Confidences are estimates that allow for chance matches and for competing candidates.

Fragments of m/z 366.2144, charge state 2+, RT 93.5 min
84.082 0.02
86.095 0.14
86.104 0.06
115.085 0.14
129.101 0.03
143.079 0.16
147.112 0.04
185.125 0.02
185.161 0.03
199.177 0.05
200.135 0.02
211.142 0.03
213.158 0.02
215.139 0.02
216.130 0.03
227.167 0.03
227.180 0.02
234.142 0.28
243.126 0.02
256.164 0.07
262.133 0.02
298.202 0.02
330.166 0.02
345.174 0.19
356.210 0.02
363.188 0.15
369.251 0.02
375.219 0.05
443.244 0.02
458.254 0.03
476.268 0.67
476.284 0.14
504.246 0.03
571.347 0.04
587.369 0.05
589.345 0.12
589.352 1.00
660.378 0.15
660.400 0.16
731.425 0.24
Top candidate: AAILESK
Posterior probability: 0.99
PTMs: none
Chemical formula: C32H58N8O11
Calculated mass: 730.4225 Da
Error: -11.3 ppm
Explained intensity: 79%
Bond coverage: 6 of 6
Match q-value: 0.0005
Species: Helicobacter pylori
Precursor neutral mass: 730.414 Da
Stretches of unproven order: none
Ions assigned: 147.11 = y1, 234.14 = y2, 363.19 = y3, 476.27 = y4, 589.35 = y5, 660.40 = y6, 143.08 = b2, 256.16 = b3, 369.25 = b4, 129.10 = y1-H2O, 216.13 = y2-H2O, 345.17 = y3-H2O, 458.25 = y4-H2O, 571.35 = y5-H2O, 115.09 = a2, 731.43 = parent, 330.17 = int. LES, 443.24 = int. ILES, 86.10 = immonium L/I

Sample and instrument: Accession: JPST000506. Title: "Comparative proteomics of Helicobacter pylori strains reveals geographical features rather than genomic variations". Sample details: organism: Helicobacter pylori. Peptides were generated by digestion with trypsin.